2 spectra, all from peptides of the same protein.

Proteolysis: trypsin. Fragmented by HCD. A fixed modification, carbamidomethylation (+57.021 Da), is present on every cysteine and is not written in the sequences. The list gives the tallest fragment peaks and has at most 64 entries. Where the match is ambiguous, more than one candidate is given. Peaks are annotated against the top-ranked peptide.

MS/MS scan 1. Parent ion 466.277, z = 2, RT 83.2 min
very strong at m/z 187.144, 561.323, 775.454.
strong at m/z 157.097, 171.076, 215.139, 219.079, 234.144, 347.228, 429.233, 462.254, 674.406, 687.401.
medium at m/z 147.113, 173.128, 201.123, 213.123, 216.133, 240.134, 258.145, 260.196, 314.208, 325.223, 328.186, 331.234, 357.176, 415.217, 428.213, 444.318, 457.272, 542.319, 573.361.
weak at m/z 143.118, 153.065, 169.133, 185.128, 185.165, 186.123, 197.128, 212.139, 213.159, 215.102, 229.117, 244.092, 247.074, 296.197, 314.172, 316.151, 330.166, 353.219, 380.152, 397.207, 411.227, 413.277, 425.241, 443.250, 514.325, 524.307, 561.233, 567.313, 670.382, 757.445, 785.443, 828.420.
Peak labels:
* 147.113 = y(1) +K
* 234.144 = y(2) +S
* 347.228 = y(3) +I
* 462.254 = y(4) +D
* 561.323 = y(5) +V
* 674.406 = y(6) +L
* 775.454 = y(7) +T
* 157.097 = b(2) +GV
* 258.145 = b(3) +T
* 785.443 = b(8)
* 216.133 = y(2)-18
* 757.445 = y(7)-18
* 240.134 = b(3)-18
* 353.219 = b(4)-18
* 567.313 = b(6)-18
* 457.272 = precursor-18^2+
* 173.128 = internal VT-28
* 185.165 = internal LV-28
* 187.144 = internal TL-28
* 197.128 = internal TL-18
* 201.123 = internal VT
* 213.159 = internal LV
* 215.102 = internal VD
* 215.139 = internal TL
* 229.117 = internal DI
* 296.197 = internal VTL-18
* 314.208 = internal VTL
* 316.151 = internal DIS
* 328.186 = internal LVD
* 413.277 = internal VTLV
* 415.217 = internal VDIS
* 429.233 = internal TLVD
Ranked matches:
- GVTLVDISK 0.99

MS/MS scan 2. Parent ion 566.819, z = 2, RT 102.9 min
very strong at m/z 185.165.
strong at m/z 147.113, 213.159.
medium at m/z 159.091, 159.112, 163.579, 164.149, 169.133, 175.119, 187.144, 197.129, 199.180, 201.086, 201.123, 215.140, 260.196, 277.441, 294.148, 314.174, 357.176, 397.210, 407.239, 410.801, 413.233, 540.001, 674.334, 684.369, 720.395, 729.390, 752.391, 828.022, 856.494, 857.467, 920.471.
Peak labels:
* 147.113 = y(1) +K
* 294.148 = y(2) +M[+15.9949]
* 720.395 = y(6)
* 920.471 = y(8) +AE
* 213.159 = b(2) +IV
* 185.165 = a(2)
* 201.086 = internal AE
Ranked matches:
- IVAELAELM[+15.9949]K 0.99

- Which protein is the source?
  DNA gyrase subunit A (gyrA, Q6MRR7, Bdellovibrio bacteriovorus).

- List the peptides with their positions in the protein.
  GVTLVDISK (9-17), IVAELAELMK (441-450).

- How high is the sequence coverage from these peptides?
  The protein has 827 residues and they cover 19 of them (2%).